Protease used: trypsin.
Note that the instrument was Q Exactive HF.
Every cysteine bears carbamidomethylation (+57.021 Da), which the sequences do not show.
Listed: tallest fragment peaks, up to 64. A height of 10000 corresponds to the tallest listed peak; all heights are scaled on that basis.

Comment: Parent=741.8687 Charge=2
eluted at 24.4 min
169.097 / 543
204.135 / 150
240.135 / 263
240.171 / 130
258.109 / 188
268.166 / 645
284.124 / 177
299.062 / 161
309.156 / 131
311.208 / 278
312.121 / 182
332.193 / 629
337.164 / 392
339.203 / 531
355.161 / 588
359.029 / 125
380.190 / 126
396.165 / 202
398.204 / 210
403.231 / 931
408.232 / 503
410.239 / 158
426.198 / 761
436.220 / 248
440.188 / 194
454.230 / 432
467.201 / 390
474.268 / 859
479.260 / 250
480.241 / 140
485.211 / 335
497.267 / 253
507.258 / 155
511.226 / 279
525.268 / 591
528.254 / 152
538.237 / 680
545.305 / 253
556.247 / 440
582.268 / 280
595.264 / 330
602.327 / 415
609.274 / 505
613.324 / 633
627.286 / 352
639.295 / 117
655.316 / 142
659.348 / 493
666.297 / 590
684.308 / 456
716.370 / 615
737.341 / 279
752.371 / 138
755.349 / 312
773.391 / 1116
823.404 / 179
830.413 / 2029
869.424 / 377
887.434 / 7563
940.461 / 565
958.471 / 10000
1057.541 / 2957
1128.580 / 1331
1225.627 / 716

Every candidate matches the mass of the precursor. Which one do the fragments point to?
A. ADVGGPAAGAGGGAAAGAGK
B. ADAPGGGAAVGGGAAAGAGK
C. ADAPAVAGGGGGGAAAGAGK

Answer: C

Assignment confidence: very high, 99%
Matched peaks:
  169.10 int(AP)
  204.14 y2
  240.14 int(APA)
  258.11 b3
  268.17 int(PAV)
  284.12 int(DAP)
  332.19 y4
  339.20 int(APAV)
  355.16 b4
  398.20 a5
  403.23 y5
  426.20 b5
  474.27 y6
  507.26 b6-H2O
  525.27 b6
  545.31 y7
  602.33 y8
  613.32 y17 2+
  659.35 y9
  716.37 y10
  773.39 y11
  830.41 y12
  887.43 y13
  958.47 y14
  1057.54 y15
  1128.58 y16
  1225.63 y17